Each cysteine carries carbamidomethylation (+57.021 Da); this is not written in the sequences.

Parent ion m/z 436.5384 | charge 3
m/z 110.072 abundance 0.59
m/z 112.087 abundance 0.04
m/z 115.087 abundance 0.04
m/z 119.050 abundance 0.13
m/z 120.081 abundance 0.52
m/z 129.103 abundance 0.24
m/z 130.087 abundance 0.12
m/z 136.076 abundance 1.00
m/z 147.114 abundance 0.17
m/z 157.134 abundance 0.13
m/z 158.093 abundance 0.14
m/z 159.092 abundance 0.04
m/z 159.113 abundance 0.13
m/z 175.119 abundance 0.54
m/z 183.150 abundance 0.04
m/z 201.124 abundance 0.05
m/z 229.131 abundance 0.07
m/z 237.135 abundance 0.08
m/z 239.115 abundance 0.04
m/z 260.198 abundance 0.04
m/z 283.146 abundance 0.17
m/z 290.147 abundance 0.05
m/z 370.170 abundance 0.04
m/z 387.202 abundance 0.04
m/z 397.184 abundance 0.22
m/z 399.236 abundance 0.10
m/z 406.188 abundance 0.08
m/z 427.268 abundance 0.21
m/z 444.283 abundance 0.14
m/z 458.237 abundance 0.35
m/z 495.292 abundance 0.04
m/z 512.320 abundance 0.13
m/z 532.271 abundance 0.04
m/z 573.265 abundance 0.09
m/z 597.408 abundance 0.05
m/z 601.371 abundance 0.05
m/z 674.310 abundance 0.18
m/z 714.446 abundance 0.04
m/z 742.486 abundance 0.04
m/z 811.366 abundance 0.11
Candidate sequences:
#1 YFSVHTDAPDR, probability 0.99
Modified residues: none; Theoretical neutral mass: 1306.5942 Da; Error: -0.6 ppm; Intensity explained: 67%; Cleavages seen: 7 of 10; Protein match: Oxysterol binding protein (NCU08578, Q7S021); Protein positions: 353-363; Taxon: Neurospora crassa; Order not shown by the fragments: Y1-V4
Matched peaks:
  110.072 immonium H
  112.087 immonium R-NH3
  120.081 immonium F
  136.076 immonium Y
  158.093 y1-NH3
  175.119 y1
  237.135 internal VH
  239.115 internal HT
  283.146 a2
  290.147 y2
  387.202 y3
  397.184 y7-H2O++
  406.188 y7++
  458.237 y4
  573.265 y5
  674.310 y6
  811.366 y7

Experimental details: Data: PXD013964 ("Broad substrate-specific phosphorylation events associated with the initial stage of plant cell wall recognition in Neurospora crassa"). The material is from Neurospora crassa. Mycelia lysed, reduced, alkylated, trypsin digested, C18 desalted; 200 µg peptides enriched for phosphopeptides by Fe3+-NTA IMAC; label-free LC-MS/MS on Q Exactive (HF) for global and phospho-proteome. Conditions of this sample: strain: FGSC 2489; genotype: wild type; medium: Vogel's salts, pre-grown on 2% sucrose; treatment: D-xylose; dose: 2 mM; time: 2 minute. Digestion: trypsin.